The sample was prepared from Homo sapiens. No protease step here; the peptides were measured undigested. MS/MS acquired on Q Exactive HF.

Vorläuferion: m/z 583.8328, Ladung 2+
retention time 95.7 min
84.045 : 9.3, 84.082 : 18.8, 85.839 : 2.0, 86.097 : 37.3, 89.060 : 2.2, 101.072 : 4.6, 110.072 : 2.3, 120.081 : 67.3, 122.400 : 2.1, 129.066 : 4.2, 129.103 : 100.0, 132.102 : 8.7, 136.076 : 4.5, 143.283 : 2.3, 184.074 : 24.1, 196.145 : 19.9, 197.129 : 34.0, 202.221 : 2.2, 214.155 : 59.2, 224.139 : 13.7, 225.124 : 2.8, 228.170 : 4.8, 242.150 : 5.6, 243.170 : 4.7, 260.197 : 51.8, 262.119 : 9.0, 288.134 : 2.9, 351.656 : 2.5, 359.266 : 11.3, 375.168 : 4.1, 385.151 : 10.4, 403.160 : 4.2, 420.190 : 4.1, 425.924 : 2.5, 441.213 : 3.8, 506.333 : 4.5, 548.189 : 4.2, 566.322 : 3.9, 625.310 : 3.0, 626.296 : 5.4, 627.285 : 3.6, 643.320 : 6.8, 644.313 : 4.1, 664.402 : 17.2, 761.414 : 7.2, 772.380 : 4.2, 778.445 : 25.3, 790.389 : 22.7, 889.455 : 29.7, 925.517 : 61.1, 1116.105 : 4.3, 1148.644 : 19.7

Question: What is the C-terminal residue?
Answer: Leucine or isoleucine, i.e. L/I.

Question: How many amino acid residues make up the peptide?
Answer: Its length is 10 residues.

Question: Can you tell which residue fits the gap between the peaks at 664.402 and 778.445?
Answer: The gap is 114.043, which matches asparagine (N), residue mass 114.043.

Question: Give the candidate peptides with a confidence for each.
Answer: QIFNGTFVKL [very strong, 99%]

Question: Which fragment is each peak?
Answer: {"84.045": "immonium Q-NH3", "84.082": "immonium K-NH3", "86.097": "immonium L/I", "101.072": "a1", "120.081": "immonium F", "132.102": "y1", "214.155": "a2", "224.139": "b2-H2O", "225.124": "b2-NH3", "228.170": "int(VK)", "242.150": "b2", "243.170": "y2-NH3", "260.197": "y2", "262.119": "int(FN)", "359.266": "y3", "420.190": "int(FNGT)", "506.333": "y4", "643.320": "b6-H2O", "664.402": "y6", "761.414": "y7-NH3", "778.445": "y7", "790.389": "b7-H2O", "889.455": "b8-H2O", "925.517": "y8"}

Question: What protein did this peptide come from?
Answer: Large ribosomal subunit protein uL30 (RPL7, P18124), residues 116 to 125.

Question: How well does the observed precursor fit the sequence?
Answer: m/z (calc) = 583.8320; error = +1.3 ppm.

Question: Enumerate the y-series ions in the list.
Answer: y1, y2, y3, y4, y6, y7 and y8.